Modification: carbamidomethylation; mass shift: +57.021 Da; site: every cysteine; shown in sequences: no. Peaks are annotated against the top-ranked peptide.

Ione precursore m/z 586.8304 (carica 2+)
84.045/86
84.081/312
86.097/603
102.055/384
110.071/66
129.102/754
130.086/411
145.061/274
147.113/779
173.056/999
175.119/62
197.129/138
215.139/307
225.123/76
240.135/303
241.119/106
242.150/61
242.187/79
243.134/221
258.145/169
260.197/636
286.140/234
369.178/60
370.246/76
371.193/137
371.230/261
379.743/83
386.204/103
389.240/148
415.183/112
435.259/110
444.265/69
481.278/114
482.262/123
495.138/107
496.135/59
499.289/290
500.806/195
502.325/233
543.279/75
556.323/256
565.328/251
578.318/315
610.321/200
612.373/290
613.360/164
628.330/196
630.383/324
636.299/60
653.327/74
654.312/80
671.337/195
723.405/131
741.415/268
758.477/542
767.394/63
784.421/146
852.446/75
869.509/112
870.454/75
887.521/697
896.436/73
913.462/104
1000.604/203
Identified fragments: 147.11 y1, 260.20 y2, 389.24 y3, 502.33 y4, 758.48 y6, 379.74 y6^2, 415.18 b3, 671.34 b5, 784.42 b6, 913.46 b7, 129.10 y1-H2O, 130.09 y1-NH3, 242.19 y2-H2O, 371.23 y3-H2O, 653.33 b5-H2O, 654.31 b5-NH3, 767.39 b6-NH3, 896.44 b7-NH3, 578.32 parent-NH3^2, 370.25 int QKI, 386.20 int EKQ, 499.29 int QKIE, 84.05 E-H2O immonium, 84.08 K-NH3 immonium, 86.10 L/I immonium, 102.06 E immonium
Top candidate: [+42.0106]-DEKQKIELK
Estimated confidence: very low
Could also be: [+42.0106]-DKEQKEILK - very low; [+42.0106]-DEKQKEILK - very low
Neutral mass: 1171.646 Da

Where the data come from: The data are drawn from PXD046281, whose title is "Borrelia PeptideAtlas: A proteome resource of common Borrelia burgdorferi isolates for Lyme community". Derived from Borreliella burgdorferi. The sample: run type: fraction series; strain: B31-5A4; extract: total proteome, high pH reversed-phase fractionation; fraction: fraction 8.